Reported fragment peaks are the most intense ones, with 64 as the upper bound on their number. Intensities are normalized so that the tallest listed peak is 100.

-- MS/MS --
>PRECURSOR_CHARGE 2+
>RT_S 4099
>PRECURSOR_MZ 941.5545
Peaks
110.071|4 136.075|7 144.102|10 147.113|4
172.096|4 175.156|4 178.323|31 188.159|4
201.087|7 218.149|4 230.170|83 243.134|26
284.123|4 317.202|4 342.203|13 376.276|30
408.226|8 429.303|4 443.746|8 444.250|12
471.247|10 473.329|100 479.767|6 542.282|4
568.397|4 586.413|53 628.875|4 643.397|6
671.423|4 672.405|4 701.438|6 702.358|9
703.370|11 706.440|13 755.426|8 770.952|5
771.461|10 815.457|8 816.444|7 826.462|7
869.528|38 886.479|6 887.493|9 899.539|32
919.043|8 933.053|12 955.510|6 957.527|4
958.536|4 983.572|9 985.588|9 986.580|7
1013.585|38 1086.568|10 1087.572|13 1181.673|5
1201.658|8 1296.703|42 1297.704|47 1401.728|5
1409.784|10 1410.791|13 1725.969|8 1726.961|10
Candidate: (tmt)-VAVEAK(lac)NPADLPK(tmt) (confidence 75%)
Observed mass: 1881.094 Da
Fragment matches: {"201.087": "internal EA", "230.170": "intact tag", "284.123": "internal PAD", "376.276": "y1", "473.329": "y2", "586.413": "y3", "701.438": "y4", "869.528": "y6", "899.539": "b6", "983.572": "y7", "985.588": "a7", "1013.585": "b7", "1181.673": "b9", "1296.703": "b10", "1297.704": "b10 isotope", "1409.784": "b11", "1410.791": "b11 isotope"}

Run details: Sampled organism(s): Homo sapiens. Sample conditions: material: cultured cells. The enzyme used for digestion was trypsin. Peptides were fragmented with HCD and the spectra were recorded on Orbitrap Fusion Lumos.